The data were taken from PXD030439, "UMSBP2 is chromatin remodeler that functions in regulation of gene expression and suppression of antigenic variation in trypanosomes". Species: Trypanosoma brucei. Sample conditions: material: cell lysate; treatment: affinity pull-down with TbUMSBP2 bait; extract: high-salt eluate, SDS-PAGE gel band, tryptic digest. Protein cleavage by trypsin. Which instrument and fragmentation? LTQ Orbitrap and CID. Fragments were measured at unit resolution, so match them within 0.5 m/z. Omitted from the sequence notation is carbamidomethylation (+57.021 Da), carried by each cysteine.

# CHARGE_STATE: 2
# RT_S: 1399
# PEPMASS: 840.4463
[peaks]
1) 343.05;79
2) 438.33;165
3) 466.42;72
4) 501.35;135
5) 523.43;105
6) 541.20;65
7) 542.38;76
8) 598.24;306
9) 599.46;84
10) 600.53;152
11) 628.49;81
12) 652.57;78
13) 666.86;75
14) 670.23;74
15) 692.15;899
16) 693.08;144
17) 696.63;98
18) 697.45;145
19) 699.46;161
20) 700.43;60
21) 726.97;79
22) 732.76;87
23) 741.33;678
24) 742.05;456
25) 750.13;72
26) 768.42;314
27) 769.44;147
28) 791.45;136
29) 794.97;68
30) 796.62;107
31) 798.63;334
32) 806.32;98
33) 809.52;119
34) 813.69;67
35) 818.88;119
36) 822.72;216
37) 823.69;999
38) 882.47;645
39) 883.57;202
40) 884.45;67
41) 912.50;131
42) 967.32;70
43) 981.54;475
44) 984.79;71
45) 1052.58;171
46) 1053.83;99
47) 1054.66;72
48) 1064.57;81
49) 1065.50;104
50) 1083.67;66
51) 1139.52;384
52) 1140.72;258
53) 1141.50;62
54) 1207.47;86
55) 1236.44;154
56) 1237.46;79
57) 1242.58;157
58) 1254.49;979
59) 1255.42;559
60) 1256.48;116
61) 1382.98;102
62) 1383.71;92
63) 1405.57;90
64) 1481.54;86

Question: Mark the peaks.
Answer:
438.33: y4
598.24: y5 +C
697.45: y6 +V
768.42: y7 +A
882.47: y8 +N
981.54: y9 +V
1052.58: y10 +A
1139.52: y11 +S
1254.49: y12 +D
692.15: y13++ +K
1481.54: y14 +V
741.33: y14++
541.20: b5
628.49: b6 +S
699.46: b7 +A
798.63: b8 +V
912.50: b9 +N
1242.58: b12 +AVC
1405.57: b13 +Y
523.43: b5-H2O
1064.57: b11-H2O
1065.50: b11-NH3
600.53: a6
700.43: b7 M+1
769.44: y7 M+1
883.57: y8 M+1
1140.72: y11 M+1
1255.42: y12 M+1

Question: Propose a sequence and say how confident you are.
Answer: VVVKDSAVNAVCYGAK
Chance of being right: 0.99

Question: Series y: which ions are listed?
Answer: y4, y5, y6, y7, y8, y9, y10, y11, y12, y13 and y14.

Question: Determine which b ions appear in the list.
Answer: b5, b6, b7, b8, b9, b12 and b13.